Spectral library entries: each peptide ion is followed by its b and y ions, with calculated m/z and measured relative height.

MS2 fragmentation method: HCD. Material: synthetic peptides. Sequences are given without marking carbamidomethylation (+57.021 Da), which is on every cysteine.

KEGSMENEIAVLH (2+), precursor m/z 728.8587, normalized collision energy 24
156.077  999 [y1]
258.145  30 [b2]
269.161  464 [y2]
315.166  14 [b3]
368.229  97 [y3]
402.198  22 [b4]
439.266  104 [y4]
453.187  11 [b8 2+]
509.729  24 [b9 2+]
533.239  22 [b5]
545.248  78 [b10 2+]
552.350  41 [y5]
594.782  61 [b11 2+]
651.324  22 [b12 2+]
662.281  35 [b6]
664.811  39 [y12 2+]
681.393  11 [y6]
776.324  10 [b7]
795.436  43 [y7]
905.367  58 [b8]
924.479  40 [y8]
1018.451  71 [b9]
1055.519  33 [y9]
1089.488  124 [b10]
1142.551  12 [y10]
1188.557  285 [b11]
1199.573  90 [y11]
1301.641  351 [b12]
1328.615  61 [y12]

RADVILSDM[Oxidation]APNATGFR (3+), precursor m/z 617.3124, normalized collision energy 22
175.119  32 [y1]
276.150  14 [y5 2+]
334.708  32 [b6 2+]
343.172  18 [b3]
379.209  51 [y3]
381.698  505 [y7 2+]
417.217  66 [y8 2+]
435.738  50 [b8 2+]
442.241  45 [b4]
480.257  63 [y4]
490.735  36 [y9 2+]
509.255  356 [b9 2+]
544.774  94 [b10 2+]
548.248  18 [y10 2+]
551.294  42 [y5]
555.325  134 [b5]
591.764  60 [y11 2+]
648.306  37 [y12 2+]
665.337  999 [y6]
668.409  252 [b6]
685.840  50 [b13 2+]
755.441  64 [b7]
762.389  793 [y7]
833.426  121 [y8]
870.468  121 [b8]
980.462  30 [y9]
1017.503  54 [b9]
1088.541  197 [b10]
1182.521  18 [y11]

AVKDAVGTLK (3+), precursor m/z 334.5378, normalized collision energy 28
147.113  383 [y1]
171.113  95 [b2]
181.126  30 [y3 2+]
207.621  18 [b4 2+]
209.637  6 [y4 2+]
243.140  12 [b5 2+]
260.197  324 [y2]
299.208  18 [b3]
361.245  102 [y3]
414.235  208 [b4]
416.250  92 [y8 2+]
418.266  999 [y4]
465.785  20 [y9 2+]
485.272  658 [b5]
517.334  70 [y5]
584.340  12 [b6]
588.372  56 [y6]
641.362  6 [b7]
703.398  181 [y7]
831.493  17 [y8]

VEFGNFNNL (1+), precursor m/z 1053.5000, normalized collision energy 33
229.118  999 [b2]
246.145  278 [y2]
360.188  196 [y3]
507.256  110 [y4]
547.251  406 [b5]
694.320  494 [b6]
808.362  288 [b7]

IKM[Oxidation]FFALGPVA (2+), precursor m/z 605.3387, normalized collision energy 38
189.123  198 [y2]
242.186  275 [b2]
286.176  999 [y3]
342.183  23 [b5 2+]
343.198  522 [y4]
377.701  36 [b6 2+]
389.222  205 [b3]
434.243  25 [b7 2+]
456.282  80 [y5]
462.754  30 [b8 2+]
511.281  19 [b9 2+]
527.319  31 [y6]
536.290  116 [b4]
754.396  410 [b6]
867.480  79 [b7]
924.501  688 [b8]
1096.586  19 [y10]

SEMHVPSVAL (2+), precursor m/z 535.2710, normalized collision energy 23
132.102  494 [y1]
203.139  849 [y2]
217.082  35 [b2]
302.207  23 [y3]
384.671  24 [b7 2+]
389.239  8 [y4]
434.205  229 [b8 2+]
469.724  493 [b9 2+]
485.181  67 [b4]
486.292  82 [y5]
584.250  568 [b5]
585.361  11 [y6]
681.302  28 [b6]
768.334  202 [b7]
853.460  40 [y8]
867.403  999 [b8]
938.440  728 [b9]

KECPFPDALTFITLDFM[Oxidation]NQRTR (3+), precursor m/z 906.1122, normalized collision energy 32
175.119  257 [y1]
258.145  184 [b2]
276.167  93 [y2]
411.206  45 [y6 2+]
418.175  770 [b3]
484.740  540 [y7 2+]
649.320  36 [y10 2+]
662.297  180 [b5]
674.369  38 [y5]
705.862  45 [y11 2+]
779.396  81 [y12 2+]
821.405  57 [y6]
829.920  117 [y13 2+]
874.376  102 [b7]
886.462  73 [y14 2+]
921.980  447 [y15 2+]
968.473  146 [y7]
979.494  114 [y16 2+]
1028.020  999 [y17 2+]
1101.554  232 [y18 2+]
1150.081  972 [y19 2+]
1230.096  203 [y20 2+]
1294.617  110 [y21 2+]

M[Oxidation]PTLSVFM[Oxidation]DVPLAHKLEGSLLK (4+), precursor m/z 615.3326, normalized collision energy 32
147.113  149 [y1]
187.144  34 [y3 2+]
245.095  29 [b2]
260.197  82 [y2]
346.143  45 [b3]
435.934  109 [y12 3+]
512.811  48 [y9 2+]
517.334  65 [y5]
546.259  83 [b5]
548.330  68 [y10 2+]
604.872  72 [y11 2+]
605.334  83 [y16 3+]
645.328  151 [b6]
653.398  999 [y12 2+]
702.932  65 [y13 2+]
759.461  144 [y7]
760.446  225 [y14 2+]
792.396  207 [b7]
833.963  130 [y15 2+]
887.556  75 [y8]
1024.615  67 [y9]
1054.458  116 [b9]

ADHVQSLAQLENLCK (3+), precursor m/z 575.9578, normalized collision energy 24
147.113  131 [y1]
187.071  9 [b2]
307.143  225 [y2]
319.648  34 [b6 2+]
324.130  33 [b3]
332.160  17 [y5 2+]
376.190  163 [b7 2+]
388.702  164 [y6 2+]
411.709  263 [b8 2+]
420.228  211 [y3]
423.199  67 [b4]
452.731  288 [y7 2+]
475.738  275 [b9 2+]
488.250  89 [y8 2+]
532.280  114 [b10 2+]
534.270  400 [y4]
551.257  147 [b5]
596.801  42 [b11 2+]
638.289  336 [b6]
653.823  40 [b12 2+]
663.313  999 [y5]
710.365  81 [b13 2+]
751.373  455 [b7]
776.397  999 [y6]
790.380  18 [b14 2+]
822.410  516 [b8]
904.456  527 [y7]
950.469  496 [b9]
975.493  218 [y8]
1063.553  40 [b10]
1192.596  16 [b11]
1306.639  8 [b12]

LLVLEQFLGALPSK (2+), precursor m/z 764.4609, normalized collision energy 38
147.113  114 [y1]
227.175  999 [b2]
234.145  152 [y2]
326.244  321 [b3]
331.198  883 [y3]
439.328  26 [b4]
444.282  224 [y4]
515.319  48 [y5]
568.370  17 [b5]
572.340  271 [y6]
685.424  141 [y7]
832.493  125 [y8]
843.497  23 [b7]
960.551  75 [y9]
1089.594  115 [y10]
1202.678  93 [y11]
1301.746  37 [y12]

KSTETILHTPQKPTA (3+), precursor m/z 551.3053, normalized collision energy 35
191.103  169 [y2]
216.134  99 [b2]
288.155  999 [y3]
317.182  24 [b3]
321.184  197 [y6 2+]
371.708  52 [y7 2+]
416.250  302 [y4]
440.238  107 [y8 2+]
446.225  54 [b4]
455.753  312 [b8 2+]
496.780  28 [y9 2+]
506.277  212 [b9 2+]
544.309  61 [y5]
547.272  73 [b5]
553.322  30 [y10 2+]
554.803  19 [b10 2+]
603.846  47 [y11 2+]
618.833  68 [b11 2+]
641.362  576 [y6]
660.356  187 [b6]
668.367  28 [y12 2+]
682.880  46 [b12 2+]
718.891  60 [y13 2+]
731.407  17 [b13 2+]
742.409  188 [y7]
762.407  124 [y14 2+]
773.440  347 [b7]
879.468  90 [y8]
910.499  50 [b8]
992.552  35 [y9]
1011.547  43 [b9]
1236.658  42 [b11]

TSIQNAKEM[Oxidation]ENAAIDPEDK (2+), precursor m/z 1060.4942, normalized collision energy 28
189.087  17 [b2]
262.140  97 [y2]
430.230  25 [b4]
488.235  999 [y4]
544.273  19 [b5]
603.262  262 [y5]
615.310  64 [b6]
716.346  61 [y6]
743.405  21 [b7]
787.383  62 [y7]
845.883  28 [y15 2+]
858.420  23 [y8]
872.447  61 [b8]
909.912  23 [y16 2+]
966.454  32 [y17 2+]
1019.483  27 [b9]
1377.584  21 [y12]
1632.753  96 [b15]

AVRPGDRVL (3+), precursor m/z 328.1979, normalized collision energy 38
132.102  176 [y1]
171.113  75 [b2]
328.690  131 [y6 2+]
387.271  401 [y3]
406.741  134 [y7 2+]
456.275  111 [y8 2+]
502.298  97 [y4]
559.320  462 [y5]
656.373  999 [y6]

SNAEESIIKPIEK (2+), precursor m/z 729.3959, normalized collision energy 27
147.113  370 [y1]
202.082  581 [b2]
273.119  428 [b3]
276.155  240 [y2]
402.162  254 [b4]
486.292  999 [y4]
614.387  211 [y5]
618.237  236 [b6]
628.858  409 [y11 2+]
727.471  397 [y6]
927.587  519 [y8]
1056.630  382 [y9]
1185.672  384 [y10]
1256.710  223 [y11]